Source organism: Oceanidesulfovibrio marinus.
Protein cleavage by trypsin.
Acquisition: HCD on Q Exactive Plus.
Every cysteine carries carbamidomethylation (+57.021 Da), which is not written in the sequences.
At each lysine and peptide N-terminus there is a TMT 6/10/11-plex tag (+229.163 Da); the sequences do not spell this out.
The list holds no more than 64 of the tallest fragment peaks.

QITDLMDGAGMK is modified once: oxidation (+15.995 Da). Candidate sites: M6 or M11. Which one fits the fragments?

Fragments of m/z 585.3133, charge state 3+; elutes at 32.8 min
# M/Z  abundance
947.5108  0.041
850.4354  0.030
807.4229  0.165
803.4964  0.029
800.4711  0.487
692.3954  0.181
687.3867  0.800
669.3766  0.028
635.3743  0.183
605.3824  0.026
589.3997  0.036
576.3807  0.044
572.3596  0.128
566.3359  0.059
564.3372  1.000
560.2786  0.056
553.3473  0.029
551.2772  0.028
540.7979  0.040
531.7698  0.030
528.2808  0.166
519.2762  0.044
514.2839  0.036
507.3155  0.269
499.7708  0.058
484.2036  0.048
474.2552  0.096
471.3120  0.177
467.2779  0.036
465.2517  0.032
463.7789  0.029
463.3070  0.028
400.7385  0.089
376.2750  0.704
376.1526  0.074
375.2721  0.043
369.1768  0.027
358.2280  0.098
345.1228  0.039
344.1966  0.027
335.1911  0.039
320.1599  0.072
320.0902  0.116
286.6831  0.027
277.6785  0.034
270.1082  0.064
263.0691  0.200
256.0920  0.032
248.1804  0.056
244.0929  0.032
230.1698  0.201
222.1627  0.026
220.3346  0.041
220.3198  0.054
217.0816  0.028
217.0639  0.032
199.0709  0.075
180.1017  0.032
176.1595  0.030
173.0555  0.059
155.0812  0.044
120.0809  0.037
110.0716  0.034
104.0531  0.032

Compatible with y2+ at 507.3155, y3+ at 564.3372 and y4+ at 635.3743: M6. Not compatible: M11. QITDLM[+15.9949]DGAGMK, with M6 as the site.

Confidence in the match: near certain, 99%
What each peak is:
- 564.34: y3+
- 687.39: b4+
- 376.28: y1+
- 800.47: b5+
- 507.32: y2+
- 230.17: tag ion
- 263.07: int M[+15.9949]D
- 635.37: y4+
- 692.40: y5+
- 471.31: b2+
- 807.42: y6+
- 572.36: b3+
- 320.09: int M[+15.9949]DG
- 358.23: b1+
- 199.07: int TD-H2O
- 376.15: int DLM[+15.9949]
- 173.06: int DG
- 947.51: b6+
- 104.05: immonium M
- 244.09: int DGA
- 217.08: int TD
- 669.38: b4-H2O+